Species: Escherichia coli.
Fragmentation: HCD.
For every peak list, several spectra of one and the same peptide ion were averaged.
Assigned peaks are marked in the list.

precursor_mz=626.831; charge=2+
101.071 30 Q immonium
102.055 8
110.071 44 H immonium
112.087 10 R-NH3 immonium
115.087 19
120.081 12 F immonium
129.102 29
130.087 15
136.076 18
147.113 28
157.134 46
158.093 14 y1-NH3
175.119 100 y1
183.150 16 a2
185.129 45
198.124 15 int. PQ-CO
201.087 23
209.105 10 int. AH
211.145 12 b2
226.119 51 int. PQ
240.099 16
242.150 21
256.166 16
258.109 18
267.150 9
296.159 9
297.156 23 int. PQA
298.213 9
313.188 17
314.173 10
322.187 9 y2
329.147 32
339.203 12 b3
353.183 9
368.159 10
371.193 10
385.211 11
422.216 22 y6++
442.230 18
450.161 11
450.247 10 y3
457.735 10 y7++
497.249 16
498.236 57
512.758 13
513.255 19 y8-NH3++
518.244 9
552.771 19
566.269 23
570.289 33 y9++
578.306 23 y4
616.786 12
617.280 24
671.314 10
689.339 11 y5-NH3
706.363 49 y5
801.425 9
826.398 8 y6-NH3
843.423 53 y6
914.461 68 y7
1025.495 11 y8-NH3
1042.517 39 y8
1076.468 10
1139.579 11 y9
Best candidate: LPQAHQQQFR
P(correct): 99%
Bond coverage: 9 of 9; Protein match: Uncharacterized protein YjcZ (yjcZ, P39267); Location: 32-41; Taxon: Escherichia coli; Order taken from the database: none